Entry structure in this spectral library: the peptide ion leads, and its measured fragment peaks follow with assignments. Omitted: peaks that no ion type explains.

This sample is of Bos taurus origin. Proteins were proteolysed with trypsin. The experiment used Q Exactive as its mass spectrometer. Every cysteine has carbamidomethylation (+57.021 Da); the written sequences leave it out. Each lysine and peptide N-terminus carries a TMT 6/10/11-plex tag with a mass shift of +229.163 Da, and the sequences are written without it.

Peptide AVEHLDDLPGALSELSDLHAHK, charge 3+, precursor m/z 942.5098
110.071 57 imm H
155.081 10 int PG
209.103 11 int HA
226.118 26 int PGA
230.170 58 whole tag
251.150 8 int HL
301.207 19 b1
333.691 24 b4++
339.203 9 int LPGA
361.218 17 y4++
376.275 56 y1
400.276 19 b2
417.761 16 y5++
447.746 19 b6++
505.260 100 b7++
513.334 71 y2
529.318 36 b3
561.802 34 b8++
575.333 9 y8++
584.371 57 y3
638.839 19 b10++
666.376 29 b4
674.360 22 b11++
721.429 33 y4
730.898 9 b12++
779.462 10 b5
834.517 13 y5
852.473 24 y14++
894.491 17 b6
936.501 13 prec-H2O+++
949.546 10 y6
996.504 11 b17++
1009.514 56 b7
1036.573 20 y7
1122.596 44 b8
1149.654 11 y8
1365.732 15 y10
1703.933 12 y14
Reliability: 99%

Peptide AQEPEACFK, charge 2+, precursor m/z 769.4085
230.170 100 whole tag
273.212 33 a1
301.207 17 b1
376.276 35 y1
429.264 15 b2
523.345 5 y2
530.313 15 a3
558.305 23 b3
683.382 5 y3
754.415 11 y4
760.891 5 prec-NH3++
784.398 5 b5
980.505 25 y6
Reliability: 99%

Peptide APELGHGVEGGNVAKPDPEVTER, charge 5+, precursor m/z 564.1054
110.071 48 imm H
175.119 22 y1
213.087 21 int PD
227.103 35 int PE
230.170 100 whole tag
365.690 19 y6++
417.738 19 b6++
429.302 24 int AK
446.248 48 b7++
495.783 25 b8++
504.277 18 y4
560.304 24 b9++
588.815 17 b10++
617.324 25 b11++
625.689 15 b15+++
650.359 16 y9++
674.347 53 b12++
685.877 23 y10++
697.408 21 b5
730.373 69 y6
942.453 16 y8
Reliability: 99%

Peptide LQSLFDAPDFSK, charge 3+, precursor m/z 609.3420
120.080 100 imm F
185.091 19 int PD-CO
213.087 42 int PD
230.170 42 whole tag
263.102 18 int FD
343.254 14 b1
376.275 30 y1
411.731 16 y5++
463.308 45 y2
471.312 18 b2
540.333 13 b3-H2O
558.344 37 b3
671.428 37 b4
725.402 32 y4
822.455 30 y5
933.522 50 b6
1004.559 13 b7
Reliability: 99%

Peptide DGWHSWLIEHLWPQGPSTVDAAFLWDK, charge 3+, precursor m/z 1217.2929
110.071 96 imm H
159.092 24 imm W
230.170 79 whole tag
376.275 100 y1
491.306 31 y2
499.738 27 b6++
556.279 38 b7++
588.303 25 b3
677.344 51 b9++
725.359 23 b4
745.870 69 b10++
802.413 39 b11++
802.914 52 b11++ 13C
930.989 24 y15++
937.539 30 y5
1079.594 39 y7
1111.554 36 b7
1194.635 30 y8
1353.677 45 b9
1860.977 38 y15
Reliability: 99%

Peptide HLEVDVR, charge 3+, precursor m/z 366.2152
102.055 15 imm E
110.071 12 imm H
112.087 3 imm R-NH3
158.092 9 y1-NH3
175.119 31 y1
184.118 19 b1++
187.108 6 int VD-CO
215.103 5 int VD
215.139 6 int LE-CO
230.170 60 whole tag
240.660 5 b2++
243.133 3 int LE
257.160 9 y2-NH3
274.187 100 y2
305.182 13 b3++
339.234 22 a1
389.214 16 y3
480.313 14 b2
488.282 11 y4
599.314 6 y5-H2O
609.355 9 b3
617.325 12 y5
Reliability: 99%